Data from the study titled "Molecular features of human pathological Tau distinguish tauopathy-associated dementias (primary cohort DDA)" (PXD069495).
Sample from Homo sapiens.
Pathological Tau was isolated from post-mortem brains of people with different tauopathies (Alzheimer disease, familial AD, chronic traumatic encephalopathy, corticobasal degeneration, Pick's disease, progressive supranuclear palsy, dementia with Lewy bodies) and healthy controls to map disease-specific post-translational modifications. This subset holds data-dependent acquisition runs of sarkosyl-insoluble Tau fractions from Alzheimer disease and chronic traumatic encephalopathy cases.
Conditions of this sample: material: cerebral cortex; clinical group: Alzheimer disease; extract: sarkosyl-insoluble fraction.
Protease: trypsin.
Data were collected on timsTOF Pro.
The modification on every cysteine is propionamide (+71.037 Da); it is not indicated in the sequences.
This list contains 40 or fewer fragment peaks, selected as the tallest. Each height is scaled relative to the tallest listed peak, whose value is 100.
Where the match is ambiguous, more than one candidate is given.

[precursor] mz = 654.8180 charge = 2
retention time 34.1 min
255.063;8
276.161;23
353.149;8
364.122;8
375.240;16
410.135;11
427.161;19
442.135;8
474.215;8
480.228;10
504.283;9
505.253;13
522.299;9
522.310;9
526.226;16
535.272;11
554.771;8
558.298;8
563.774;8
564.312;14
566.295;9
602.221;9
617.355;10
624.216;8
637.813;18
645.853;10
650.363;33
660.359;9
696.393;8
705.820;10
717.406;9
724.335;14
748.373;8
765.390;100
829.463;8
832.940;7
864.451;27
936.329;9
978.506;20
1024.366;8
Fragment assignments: 375.240 [y3]; 427.161 [b5-H2O]; 504.283 [y4-H2O]; 522.299 [y4]; 526.226 [b6-H2O]; 650.363 [y5]; 748.373 [y6-NH3]; 765.390 [y6]; 864.451 [y7]; 978.506 [y8]
Potential peptides:
  EGGSNVDQFVTR - very high, 99%
PTMs: none
Chemical formula: C54H85N17O21
Theoretical neutral mass: 1307.6106 Da
Explained intensity: 46%
Source protein: N-terminal EF-hand calcium-binding protein 2 (NECAB2, Q7Z6G3)
Protein positions: 156-167
Observed mass: 1307.621 Da
Specificity: one end was not made by the enzyme